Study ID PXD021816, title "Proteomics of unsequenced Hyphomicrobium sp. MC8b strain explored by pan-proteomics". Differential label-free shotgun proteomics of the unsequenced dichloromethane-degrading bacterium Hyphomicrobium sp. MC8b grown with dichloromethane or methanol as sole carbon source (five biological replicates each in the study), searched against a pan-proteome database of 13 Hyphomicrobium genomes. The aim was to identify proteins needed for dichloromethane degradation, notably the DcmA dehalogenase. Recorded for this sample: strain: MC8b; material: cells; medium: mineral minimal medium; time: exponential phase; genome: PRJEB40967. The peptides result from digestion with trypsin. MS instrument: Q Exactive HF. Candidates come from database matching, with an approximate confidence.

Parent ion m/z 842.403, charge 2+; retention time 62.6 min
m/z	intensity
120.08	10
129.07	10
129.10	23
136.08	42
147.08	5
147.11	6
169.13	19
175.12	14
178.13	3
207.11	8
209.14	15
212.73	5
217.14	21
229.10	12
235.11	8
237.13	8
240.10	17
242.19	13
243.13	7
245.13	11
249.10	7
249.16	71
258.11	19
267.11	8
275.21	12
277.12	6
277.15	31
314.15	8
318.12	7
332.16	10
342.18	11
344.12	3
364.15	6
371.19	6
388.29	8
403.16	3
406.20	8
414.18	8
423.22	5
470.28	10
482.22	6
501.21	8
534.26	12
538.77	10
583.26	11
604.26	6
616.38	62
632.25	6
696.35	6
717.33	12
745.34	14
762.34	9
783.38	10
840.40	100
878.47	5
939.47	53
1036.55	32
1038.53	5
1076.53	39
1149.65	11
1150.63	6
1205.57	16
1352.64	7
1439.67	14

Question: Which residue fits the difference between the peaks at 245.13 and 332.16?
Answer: Subtraction gives 87.03, which matches the residue mass of serine (S) (87.03).

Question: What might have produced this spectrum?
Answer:
  IMSFEHVGSITFC[+57.0215]R (99%)

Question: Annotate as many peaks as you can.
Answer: 840.40 is y7, 939.47 is y8, 1076.53 is y9, 217.14 is a2, 1205.57 is y10, 745.34 is b6, 175.12 is y1, 1439.67 is y12, 583.26 is y4, 245.13 is b2, 538.77 is y9^2+, 120.08 is F immonium, 332.16 is b3, 783.38 is y6, 414.18 is internal FEH, 314.15 is b3-H2O, 501.21 is internal SFEH, 318.12 is y2-NH3, 1352.64 is y11, 696.35 is y5, 364.15 is internal SFE, 482.22 is y3

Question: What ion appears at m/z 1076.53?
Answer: m/z 1076.53 = y9; the last 9 residues (HVGSITFCR), charge 1+.

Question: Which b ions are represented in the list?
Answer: b2, b3 and b6.

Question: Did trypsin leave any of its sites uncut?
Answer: No missed sites.

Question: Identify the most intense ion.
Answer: What appears at m/z 840.40 is y7, namely the last 7 residues (GSITFCR), charge 1+.